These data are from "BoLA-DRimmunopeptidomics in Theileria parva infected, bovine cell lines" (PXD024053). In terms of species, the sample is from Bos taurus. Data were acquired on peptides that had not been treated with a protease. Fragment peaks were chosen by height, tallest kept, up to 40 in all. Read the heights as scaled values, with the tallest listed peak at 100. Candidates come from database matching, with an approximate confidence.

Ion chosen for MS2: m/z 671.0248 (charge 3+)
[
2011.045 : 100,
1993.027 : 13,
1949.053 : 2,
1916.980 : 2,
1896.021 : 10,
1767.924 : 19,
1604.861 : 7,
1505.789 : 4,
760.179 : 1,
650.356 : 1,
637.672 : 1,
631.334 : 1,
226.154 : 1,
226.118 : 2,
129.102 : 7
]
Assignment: DKYVFRMQKTHKSKGGT (probable, 90%)
Mods: none; Chemical formula: C88H143N27O25S; Calculated mass: 2010.0469 Da; Explained intensity: 83%; Bond coverage: 4 of 16; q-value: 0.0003; From protein: Mis18-binding protein 1 (MIS18BP1, A0AAA9T6H1); Residues: 976-992; Neutral mass: 2010.053 Da; Residues whose order the peaks leave open: F5-T17
Annotated peaks:
[
2011.045 : 100 p,
1993.027 : 13 ?,
1949.053 : 2 ?,
1916.980 : 2 ?,
1896.021 : 10 y16,
1767.924 : 19 y15,
1604.861 : 7 y14,
1505.789 : 4 y13,
760.179 : 1 ?,
650.356 : 1 ?,
637.672 : 1 ?,
631.334 : 1 ?,
226.154 : 1 ?,
226.118 : 2 b2-18,
129.102 : 7 ?
]